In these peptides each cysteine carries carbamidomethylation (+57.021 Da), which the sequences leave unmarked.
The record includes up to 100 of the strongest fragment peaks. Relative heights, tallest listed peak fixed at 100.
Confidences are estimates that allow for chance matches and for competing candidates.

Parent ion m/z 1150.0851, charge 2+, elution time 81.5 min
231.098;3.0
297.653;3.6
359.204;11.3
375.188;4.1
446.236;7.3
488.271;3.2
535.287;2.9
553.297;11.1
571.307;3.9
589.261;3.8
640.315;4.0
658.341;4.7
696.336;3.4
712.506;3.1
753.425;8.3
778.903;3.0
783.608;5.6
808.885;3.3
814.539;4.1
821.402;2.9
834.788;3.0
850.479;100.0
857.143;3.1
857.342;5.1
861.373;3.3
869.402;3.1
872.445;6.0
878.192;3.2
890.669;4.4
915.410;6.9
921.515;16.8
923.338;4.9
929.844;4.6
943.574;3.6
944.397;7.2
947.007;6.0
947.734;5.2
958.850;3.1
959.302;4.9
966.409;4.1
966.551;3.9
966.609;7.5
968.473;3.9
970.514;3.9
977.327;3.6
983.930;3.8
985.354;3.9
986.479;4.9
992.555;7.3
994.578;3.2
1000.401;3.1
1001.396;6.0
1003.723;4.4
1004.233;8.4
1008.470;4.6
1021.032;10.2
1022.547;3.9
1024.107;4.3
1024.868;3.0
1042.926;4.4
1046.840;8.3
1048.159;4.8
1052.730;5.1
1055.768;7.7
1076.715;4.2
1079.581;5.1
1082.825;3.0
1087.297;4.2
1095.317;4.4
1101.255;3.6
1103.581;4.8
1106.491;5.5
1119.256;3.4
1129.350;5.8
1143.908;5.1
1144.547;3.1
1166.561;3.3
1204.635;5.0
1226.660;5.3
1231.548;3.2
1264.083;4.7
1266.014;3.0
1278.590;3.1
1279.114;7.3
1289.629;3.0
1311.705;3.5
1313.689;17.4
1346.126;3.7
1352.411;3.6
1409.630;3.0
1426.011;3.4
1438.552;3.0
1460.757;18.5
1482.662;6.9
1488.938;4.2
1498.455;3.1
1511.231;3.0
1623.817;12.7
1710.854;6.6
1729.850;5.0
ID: STVSLTSYFSFSAAPPPLSPSR
Probability correct: 99%
Other candidates: n/a
Calculated mass: 2298.1532 Da
Share of listed intensity explained: 40%
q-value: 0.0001
Taxon: Toxoplasma gondii
Neutral mass: 2298.156 Da
Order not fixed by the main ion series: S1-S4, P16-L18, P20-R22
Interpreted peaks:
| m/z | ion |
|---|---|
| 359.204 | y3 |
| 446.236 | y4 |
| 753.425 | y7 |
| 850.479 | y8 |
| 921.515 | y9 |
| 992.555 | y10 |
| 1079.581 | y11 |
| 1226.660 | y12 |
| 1313.689 | y13 |
| 1460.757 | y14 |
| 1623.817 | y15 |
| 1710.854 | y16 |
| 375.188 | b4 |
| 488.271 | b5 |
| 986.479 | b9 |
| 571.307 | b6-H2O |
| 658.341 | b7-H2O |
| 821.402 | b8-H2O |
| 968.473 | b9-H2O |

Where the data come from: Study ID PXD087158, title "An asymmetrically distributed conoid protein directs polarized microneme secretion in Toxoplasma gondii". Species: Toxoplasma gondii ME49. Experimental condition: extract: streptavidin enrichment of biotinylated proteins, in-gel tryptic digest. The digesting enzyme was trypsin.